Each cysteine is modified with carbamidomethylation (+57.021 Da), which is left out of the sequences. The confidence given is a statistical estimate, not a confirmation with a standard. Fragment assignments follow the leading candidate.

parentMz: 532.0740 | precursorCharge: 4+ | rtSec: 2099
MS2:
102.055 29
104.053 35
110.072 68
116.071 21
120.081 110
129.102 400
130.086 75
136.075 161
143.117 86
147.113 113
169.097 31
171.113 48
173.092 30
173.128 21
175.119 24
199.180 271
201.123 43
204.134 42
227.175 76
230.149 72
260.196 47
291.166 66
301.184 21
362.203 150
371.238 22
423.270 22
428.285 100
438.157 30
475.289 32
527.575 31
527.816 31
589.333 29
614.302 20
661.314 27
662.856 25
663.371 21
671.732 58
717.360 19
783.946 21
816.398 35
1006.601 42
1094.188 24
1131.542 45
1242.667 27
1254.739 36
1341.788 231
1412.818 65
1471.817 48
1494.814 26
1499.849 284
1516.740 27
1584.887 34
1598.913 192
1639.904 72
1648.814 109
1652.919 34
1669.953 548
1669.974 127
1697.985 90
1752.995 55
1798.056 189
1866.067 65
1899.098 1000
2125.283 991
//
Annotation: 1899.098 -> y19, 1669.953 -> y17, 129.102 -> y1-H2O, 1499.849 -> y15, 199.180 -> a2, 1341.788 -> b13, 1598.913 -> y16, 1798.056 -> y18, 147.113 -> y1, 428.285 -> y4, 1697.985 -> b17, 143.117 -> int. AV-CO, 227.175 -> b2, 130.086 -> y1-NH3, 230.149 -> int. TK, 1412.818 -> y14, 1866.067 -> b19, 171.113 -> int. AV, 260.196 -> y2, 201.123 -> int. SL, 1006.601 -> y20^2, 1254.739 -> y12, 1584.887 -> b16, 1652.919 -> y17-NH3, 527.575 -> precursor-H2O^4, 527.816 -> precursor-NH3^4, 169.097 -> int. PA, 102.055 -> imm(E), 173.128 -> int. SL-CO, 783.946 -> b16-H2O^2, 301.184 -> int. TKA
Candidate peptides:
  LITKAVSASKERGGVSLPALK | 99%
Chemical formula: C94H169N27O28
Calculated mass: 2124.2630 Da
Bonds covered: 13 of 20

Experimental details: Sample origin: Mus musculus. Protease digestion: not performed. Mass spectrometer: Q Exactive.